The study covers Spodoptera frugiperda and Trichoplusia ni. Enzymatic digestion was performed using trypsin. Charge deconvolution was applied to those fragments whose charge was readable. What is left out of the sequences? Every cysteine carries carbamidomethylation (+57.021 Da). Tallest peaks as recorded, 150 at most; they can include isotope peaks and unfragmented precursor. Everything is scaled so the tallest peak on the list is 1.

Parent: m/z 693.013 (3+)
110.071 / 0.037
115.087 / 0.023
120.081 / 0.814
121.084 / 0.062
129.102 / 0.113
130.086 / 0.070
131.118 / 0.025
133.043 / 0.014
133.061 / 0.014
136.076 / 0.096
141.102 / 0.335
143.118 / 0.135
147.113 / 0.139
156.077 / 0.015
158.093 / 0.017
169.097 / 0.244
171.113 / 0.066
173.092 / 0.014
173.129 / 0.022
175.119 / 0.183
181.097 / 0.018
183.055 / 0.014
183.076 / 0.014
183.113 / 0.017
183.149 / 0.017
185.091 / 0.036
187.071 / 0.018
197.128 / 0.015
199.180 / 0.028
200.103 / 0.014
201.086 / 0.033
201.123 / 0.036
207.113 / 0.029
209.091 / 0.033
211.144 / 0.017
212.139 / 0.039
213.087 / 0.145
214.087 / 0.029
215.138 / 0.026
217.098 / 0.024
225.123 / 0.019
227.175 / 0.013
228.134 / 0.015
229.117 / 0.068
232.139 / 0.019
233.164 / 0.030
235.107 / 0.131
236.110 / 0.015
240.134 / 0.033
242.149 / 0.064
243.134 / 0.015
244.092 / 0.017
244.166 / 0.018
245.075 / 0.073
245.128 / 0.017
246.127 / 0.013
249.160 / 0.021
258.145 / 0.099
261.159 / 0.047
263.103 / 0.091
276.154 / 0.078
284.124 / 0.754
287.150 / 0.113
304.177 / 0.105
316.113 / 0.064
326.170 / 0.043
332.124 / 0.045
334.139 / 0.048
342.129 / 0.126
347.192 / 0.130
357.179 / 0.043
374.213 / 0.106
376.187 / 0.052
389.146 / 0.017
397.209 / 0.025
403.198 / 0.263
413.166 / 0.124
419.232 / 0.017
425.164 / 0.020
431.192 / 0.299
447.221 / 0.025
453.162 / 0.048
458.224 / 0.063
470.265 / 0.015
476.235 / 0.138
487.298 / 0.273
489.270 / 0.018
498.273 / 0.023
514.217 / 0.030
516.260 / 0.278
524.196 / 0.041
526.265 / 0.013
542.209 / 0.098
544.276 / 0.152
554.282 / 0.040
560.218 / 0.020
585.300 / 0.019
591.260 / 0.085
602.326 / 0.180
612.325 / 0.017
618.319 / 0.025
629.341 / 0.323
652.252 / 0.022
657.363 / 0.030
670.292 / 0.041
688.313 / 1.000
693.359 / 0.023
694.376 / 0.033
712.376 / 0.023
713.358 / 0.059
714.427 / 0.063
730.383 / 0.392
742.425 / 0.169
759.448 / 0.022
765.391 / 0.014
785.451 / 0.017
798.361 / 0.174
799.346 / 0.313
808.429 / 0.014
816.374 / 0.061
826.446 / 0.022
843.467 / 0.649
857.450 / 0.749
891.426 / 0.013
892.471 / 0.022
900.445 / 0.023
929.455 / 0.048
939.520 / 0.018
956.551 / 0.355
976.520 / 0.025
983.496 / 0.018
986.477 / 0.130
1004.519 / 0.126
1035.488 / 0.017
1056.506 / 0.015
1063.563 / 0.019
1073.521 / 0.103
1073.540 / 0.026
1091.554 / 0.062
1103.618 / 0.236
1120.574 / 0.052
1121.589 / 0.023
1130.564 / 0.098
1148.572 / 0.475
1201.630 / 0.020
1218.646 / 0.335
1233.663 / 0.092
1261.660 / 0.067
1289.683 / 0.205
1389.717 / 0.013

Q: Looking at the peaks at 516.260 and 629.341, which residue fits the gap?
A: They sit 113.081 apart, and that matches leucine or isoleucine (L/I) (residue mass 113.084).

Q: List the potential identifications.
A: FRPDLIDFSGLQPDEAEK, 0.99

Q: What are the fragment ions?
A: y1+ (147.113); y2+ (276.154); y3+ (347.192); y4+ (476.235); y5+ (591.260); y6+ (688.313); y7+ (816.374); y8+ (929.455); y9+ (986.477); b2+ (304.177); b4+ (516.260); b5+ (629.341); b6+ (742.425); b7+ (857.450); b8+ (1004.519); b9+ (1091.554); b10+ (1148.572); b11+ (1261.660); b12+ (1389.717); y1-H2O+ (129.102); y1-NH3+ (130.086); y2-H2O+ (258.145); y4-H2O+ (458.224); y7-H2O+ (798.361); y7-NH3+ (799.346); b2-NH3+ (287.150); b9-H2O+ (1073.540); b10-H2O+ (1130.564); a6+ (714.427); a8+ (976.520); a9+ (1063.563); a10+ (1120.574); a11+ (1233.663); int(GL-CO) (143.118); int(GL) (171.113); int(EA-CO) (173.092); int(EA-H2O) (183.076); int(PD-CO) (185.091); int(LI-CO) (199.180); int(EA) (201.086); int(DL-CO) (201.123); int(FS-CO) (207.113); int(PD) (213.087); int(FS-H2O) (217.098); int(LI) (227.175); int(DL) (229.117); int(FS) (235.107); int(LQ) (242.149); int(DE) (245.075); int(DF) (263.103); int(DEA) (316.113); int(PDL) (326.170); int(PDE) (342.129); int(IDF) (376.187); int(PDEA) (413.166); int(LIDF) (489.270); int(PDEAE) (542.209); int(PDLID) (554.282); imm F (120.081); imm F M+1 (121.084); int(PD) M+1 (214.087); int(FS) M+1 (236.110)